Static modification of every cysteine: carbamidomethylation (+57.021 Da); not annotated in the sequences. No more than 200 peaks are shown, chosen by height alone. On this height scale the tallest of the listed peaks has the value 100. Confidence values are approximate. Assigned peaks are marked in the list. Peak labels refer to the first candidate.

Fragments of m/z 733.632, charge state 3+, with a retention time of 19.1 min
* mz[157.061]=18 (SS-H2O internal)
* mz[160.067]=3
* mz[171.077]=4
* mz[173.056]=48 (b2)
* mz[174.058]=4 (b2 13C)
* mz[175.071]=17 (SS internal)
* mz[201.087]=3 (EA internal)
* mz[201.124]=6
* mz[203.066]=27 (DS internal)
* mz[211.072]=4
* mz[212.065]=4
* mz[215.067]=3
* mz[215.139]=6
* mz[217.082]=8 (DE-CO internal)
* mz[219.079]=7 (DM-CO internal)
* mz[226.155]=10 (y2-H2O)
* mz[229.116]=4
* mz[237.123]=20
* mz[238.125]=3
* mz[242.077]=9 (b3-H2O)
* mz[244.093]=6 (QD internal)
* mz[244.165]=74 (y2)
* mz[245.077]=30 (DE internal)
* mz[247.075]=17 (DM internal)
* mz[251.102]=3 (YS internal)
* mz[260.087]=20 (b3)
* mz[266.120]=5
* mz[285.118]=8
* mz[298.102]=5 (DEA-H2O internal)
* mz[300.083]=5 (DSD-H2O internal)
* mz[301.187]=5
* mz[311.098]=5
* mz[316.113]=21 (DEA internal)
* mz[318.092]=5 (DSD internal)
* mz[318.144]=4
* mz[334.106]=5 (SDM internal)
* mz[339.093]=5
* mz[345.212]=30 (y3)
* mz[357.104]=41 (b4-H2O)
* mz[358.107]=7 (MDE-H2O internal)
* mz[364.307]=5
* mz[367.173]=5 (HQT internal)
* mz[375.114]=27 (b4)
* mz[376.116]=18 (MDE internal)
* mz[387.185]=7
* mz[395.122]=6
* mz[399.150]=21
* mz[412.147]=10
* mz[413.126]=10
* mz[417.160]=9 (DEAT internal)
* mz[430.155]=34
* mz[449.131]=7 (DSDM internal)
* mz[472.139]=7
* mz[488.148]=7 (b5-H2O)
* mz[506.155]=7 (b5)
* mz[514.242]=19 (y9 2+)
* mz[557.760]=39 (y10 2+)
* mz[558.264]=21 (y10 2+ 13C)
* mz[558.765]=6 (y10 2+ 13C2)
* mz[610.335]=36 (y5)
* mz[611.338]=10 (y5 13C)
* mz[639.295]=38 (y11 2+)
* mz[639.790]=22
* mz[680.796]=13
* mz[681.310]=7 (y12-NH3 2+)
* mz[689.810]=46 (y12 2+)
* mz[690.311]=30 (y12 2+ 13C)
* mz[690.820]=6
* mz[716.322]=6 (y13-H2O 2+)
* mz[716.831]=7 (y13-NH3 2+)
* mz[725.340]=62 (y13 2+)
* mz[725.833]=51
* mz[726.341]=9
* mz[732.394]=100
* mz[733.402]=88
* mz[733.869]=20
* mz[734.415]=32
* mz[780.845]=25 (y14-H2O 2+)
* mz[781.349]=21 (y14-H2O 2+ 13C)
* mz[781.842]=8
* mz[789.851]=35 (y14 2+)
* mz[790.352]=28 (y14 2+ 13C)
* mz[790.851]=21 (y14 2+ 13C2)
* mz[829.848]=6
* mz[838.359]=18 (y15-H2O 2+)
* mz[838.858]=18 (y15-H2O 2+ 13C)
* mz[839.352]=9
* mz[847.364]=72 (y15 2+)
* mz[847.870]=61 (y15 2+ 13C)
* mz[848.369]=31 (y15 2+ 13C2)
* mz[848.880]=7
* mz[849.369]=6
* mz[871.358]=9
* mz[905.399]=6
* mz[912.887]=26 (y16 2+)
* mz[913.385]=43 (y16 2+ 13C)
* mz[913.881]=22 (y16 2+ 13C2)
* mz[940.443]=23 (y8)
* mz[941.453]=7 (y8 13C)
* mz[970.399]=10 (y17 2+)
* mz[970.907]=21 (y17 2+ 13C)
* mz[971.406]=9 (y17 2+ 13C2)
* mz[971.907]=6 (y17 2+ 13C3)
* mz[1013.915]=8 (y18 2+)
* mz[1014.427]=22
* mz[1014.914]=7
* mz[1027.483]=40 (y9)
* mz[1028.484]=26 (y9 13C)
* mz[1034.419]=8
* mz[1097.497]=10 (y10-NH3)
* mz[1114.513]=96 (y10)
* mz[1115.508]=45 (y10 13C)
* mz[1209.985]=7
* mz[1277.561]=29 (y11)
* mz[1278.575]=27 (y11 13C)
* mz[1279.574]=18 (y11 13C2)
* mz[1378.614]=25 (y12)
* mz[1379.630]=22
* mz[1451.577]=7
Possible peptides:
1) GDSDMDEATYSSSQDHQTPK (0.99)
Chemical formula: C87H131N25O40S
Theoretical neutral mass: 2197.8706 Da
Bond coverage: 14 of 19
Organism: Homo sapiens
Measured neutral mass: 2197.874 Da
Order taken from the database: G1-D2, S13-D15, H16-Q17, P19-K20

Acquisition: Organism: Homo sapiens. Sample conditions: strain: LoVo. Proteins were proteolysed with trypsin. Fragmented using HCD.